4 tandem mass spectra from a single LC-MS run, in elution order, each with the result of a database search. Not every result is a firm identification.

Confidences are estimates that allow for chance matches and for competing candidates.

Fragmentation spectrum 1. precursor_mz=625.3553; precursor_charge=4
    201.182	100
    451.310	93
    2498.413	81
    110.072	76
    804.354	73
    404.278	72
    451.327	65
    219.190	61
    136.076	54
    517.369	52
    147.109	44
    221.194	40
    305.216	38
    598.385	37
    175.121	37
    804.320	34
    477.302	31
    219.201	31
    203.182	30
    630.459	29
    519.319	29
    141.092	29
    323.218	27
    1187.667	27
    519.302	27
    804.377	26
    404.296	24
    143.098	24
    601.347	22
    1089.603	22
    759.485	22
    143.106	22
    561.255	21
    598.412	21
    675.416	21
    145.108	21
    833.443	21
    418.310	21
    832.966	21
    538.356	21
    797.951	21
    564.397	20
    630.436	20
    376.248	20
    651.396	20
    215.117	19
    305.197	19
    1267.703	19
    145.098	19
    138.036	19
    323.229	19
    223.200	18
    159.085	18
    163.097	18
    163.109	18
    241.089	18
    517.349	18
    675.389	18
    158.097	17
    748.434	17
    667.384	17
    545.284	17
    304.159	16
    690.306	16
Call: (itraq8)-VDWK(itraq8)ETPEAHVFK(itraq8)
Probability: 60%
Ions assigned:
451.310  y1
2498.413  parent
110.072  H immonium
404.278  b1
598.385  y2
519.302  b2
832.966  b9²⁺
675.389  b6-H2O²⁺

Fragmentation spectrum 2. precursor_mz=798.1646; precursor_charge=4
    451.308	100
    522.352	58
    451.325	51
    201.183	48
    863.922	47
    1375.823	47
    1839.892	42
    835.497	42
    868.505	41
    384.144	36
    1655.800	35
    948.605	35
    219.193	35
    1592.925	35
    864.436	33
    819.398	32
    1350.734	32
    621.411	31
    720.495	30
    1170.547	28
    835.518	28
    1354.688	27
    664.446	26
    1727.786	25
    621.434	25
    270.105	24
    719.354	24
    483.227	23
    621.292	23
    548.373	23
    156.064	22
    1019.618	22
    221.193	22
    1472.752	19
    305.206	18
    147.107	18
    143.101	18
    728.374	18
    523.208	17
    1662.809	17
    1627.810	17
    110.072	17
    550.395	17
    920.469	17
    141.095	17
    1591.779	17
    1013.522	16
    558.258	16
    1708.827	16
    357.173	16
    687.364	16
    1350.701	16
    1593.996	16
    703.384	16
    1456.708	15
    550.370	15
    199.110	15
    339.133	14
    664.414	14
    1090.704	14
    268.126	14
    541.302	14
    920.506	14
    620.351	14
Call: not identified

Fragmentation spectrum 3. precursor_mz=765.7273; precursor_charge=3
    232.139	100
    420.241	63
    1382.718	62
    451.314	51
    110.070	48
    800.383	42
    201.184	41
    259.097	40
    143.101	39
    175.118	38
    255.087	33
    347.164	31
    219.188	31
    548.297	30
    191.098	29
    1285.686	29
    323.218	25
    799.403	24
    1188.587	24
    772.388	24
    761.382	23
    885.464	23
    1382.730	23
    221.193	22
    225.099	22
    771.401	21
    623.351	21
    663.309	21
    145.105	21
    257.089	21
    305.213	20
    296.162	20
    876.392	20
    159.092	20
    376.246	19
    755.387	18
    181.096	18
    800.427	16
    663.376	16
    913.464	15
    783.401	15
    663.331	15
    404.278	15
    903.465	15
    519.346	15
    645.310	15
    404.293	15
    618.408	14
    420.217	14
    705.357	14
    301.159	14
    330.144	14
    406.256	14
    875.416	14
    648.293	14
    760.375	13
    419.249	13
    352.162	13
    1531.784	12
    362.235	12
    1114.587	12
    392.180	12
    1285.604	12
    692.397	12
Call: unknown

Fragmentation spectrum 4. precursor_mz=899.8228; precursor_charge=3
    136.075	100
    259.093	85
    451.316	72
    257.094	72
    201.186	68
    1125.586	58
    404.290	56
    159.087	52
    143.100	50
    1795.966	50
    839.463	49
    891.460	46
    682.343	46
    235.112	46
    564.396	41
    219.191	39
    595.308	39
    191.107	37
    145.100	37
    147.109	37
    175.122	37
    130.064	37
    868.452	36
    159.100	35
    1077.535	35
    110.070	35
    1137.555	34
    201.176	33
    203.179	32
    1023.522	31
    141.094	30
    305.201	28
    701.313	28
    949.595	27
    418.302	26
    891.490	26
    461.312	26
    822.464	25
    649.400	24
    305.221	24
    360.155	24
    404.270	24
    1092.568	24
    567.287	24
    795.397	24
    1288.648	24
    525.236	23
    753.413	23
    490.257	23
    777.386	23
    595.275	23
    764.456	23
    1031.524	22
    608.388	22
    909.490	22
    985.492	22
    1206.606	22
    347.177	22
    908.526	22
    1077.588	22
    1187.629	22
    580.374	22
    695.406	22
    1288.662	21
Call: (itraq8)-NMNLNWELTAAWTGVQIK(itraq8)
Probability: 80%
Ions assigned:
451.316  y1
891.460  b5
564.396  y2
1077.535  b6
949.595  y6

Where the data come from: Sample organism: Arachis hypogaea. Proteomic identification and quantitation of peanut shells under different treatment conditions. Samples were iTRAQ-labelled, pooled into two multiplexed sets, and each set was separated into high-pH reversed-phase fractions analysed by LC-MS/MS. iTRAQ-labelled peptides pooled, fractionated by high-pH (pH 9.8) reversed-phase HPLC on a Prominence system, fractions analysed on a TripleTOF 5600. Experimental condition: run type: fraction series; material: shell; extract: high-pH reversed-phase peptide fraction; itraq channels: mixed treatment conditions. Digestion of the proteins employed trypsin. The mass spectrometer used for acquisition was TripleTOF 5600.